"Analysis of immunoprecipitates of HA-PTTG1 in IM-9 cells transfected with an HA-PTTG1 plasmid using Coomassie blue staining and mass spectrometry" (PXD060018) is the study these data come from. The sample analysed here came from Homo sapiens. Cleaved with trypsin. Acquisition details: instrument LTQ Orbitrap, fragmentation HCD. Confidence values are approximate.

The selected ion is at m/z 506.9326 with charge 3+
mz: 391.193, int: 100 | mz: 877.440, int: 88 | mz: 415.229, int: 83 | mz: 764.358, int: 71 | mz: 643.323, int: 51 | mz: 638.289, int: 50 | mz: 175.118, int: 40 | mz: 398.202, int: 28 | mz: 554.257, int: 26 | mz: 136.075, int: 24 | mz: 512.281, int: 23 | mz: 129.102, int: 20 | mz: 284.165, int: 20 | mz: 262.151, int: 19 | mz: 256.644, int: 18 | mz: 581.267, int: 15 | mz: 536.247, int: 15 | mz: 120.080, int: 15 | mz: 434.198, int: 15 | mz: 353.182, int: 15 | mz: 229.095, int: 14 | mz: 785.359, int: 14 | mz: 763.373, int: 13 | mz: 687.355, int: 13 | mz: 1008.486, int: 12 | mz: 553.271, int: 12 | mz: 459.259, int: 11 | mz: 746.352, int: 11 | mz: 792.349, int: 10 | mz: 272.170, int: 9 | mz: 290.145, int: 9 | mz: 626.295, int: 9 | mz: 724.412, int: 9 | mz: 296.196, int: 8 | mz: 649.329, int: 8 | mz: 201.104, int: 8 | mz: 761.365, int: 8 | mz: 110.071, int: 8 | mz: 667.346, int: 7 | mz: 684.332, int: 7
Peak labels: -
ID: no peptide assigned
Measured neutral mass: 1517.776 Da